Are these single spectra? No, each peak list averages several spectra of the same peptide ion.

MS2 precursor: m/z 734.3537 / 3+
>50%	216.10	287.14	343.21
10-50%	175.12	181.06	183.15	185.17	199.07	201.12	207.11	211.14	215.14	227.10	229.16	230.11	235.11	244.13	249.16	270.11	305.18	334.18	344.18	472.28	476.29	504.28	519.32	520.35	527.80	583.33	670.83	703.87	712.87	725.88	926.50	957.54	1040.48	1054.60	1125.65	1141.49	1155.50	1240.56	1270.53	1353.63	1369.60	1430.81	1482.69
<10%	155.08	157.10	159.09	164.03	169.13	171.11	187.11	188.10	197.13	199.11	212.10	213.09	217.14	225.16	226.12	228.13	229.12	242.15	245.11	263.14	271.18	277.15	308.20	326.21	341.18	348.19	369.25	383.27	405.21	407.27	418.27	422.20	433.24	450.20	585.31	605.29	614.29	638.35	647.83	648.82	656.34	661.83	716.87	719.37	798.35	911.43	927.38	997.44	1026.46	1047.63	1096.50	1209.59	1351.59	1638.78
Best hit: SQAYLGVLVDDLC[Glutathione]TLGTK
Certainty: confident
Competing matches: none in contention
PTMs: glutathionylation on C13; Theoretical neutral mass: 2200.0392 Da; Explained intensity: 32%; From protein: tRNA uridine 5-carboxymethylaminomethyl modification enzyme MnmG (mnmG, P0A6U3); Protein positions: 406-423
Fragment annotation: y3 305.18 | y4 418.27 | y5 519.32 | y7 1040.48 | y8 1155.50 | y9 1270.53 | y10 1369.60 | y11 1482.69 | y13 1638.78 | b2 216.10 | b3 287.14 | b4 450.20 | b7 719.37 | y4-NH3^2 201.12 | y10-H2O 1351.59 | b2-NH3 199.07 | b3-NH3 270.11 | a2 188.10 | a4 422.20 | internal YLG 334.18 | internal AYL 348.19 | internal GVLV 369.25 | internal LGVL 383.27 | internal AYLG 405.21 | internal YLGV 433.24

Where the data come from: The specimen is from Escherichia coli. How were the ions fragmented? By HCD.